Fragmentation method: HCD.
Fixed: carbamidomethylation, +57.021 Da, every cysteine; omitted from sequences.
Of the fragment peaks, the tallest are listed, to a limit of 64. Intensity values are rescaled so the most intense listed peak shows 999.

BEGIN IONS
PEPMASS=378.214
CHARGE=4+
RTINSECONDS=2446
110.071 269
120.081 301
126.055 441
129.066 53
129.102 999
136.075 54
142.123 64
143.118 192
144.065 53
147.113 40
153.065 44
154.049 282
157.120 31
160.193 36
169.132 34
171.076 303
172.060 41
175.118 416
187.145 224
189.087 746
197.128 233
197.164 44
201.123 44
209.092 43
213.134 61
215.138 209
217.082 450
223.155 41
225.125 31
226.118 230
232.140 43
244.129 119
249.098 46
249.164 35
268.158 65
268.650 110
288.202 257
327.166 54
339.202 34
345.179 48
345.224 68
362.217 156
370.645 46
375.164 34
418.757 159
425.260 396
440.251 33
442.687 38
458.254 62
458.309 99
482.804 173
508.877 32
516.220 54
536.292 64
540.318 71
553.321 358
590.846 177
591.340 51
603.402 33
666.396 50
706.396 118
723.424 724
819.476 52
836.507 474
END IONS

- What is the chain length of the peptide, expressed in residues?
  The peptide has 13 residues.

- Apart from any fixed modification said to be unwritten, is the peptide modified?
  No.

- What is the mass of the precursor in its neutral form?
  1508.827 Da. Working: subtract the proton mass 1.00728 from the m/z, then multiply by 4.

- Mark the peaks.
  175.118 (y1 +R), 288.202 (y2 +L), 425.260 (y3 +H), 213.134 (y3^2+), 553.321 (y4 +Q), 666.396 (y5 +L), 723.424 (y6 +G), 362.217 (y6^2+), 836.507 (y7 +L), 418.757 (y7^2+), 482.804 (y8^2+ +K), 540.318 (y9^2+ +D), 590.846 (y10^2+ +T), 217.082 (b2 +SE), 536.292 (y4-NH3), 268.650 (y4-NH3^2+), 706.396 (y6-NH3), 819.476 (y7-NH3), 189.087 (a2), 187.145 (internal LT-CO), 197.128 (internal LT-H2O), 215.138 (internal LT), 244.129 (internal DK), 327.166 (internal TDK-H2O), 345.179 (internal TDK), 110.071 (imm. H)

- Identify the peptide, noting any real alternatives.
  SELTDKLGLQHLR
ID confidence: confident

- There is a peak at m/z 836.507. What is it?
  What appears at m/z 836.507 is y7, namely the last 7 residues (LGLQHLR), charge 1+.

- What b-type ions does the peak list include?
  b2.

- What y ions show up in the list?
  y1, y2, y3, y4, y5, y6, y7, y8, y9 and y10.

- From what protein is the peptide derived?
  ADP-ribosylation factor 5 (ARF5, P84085), residues 137 to 149.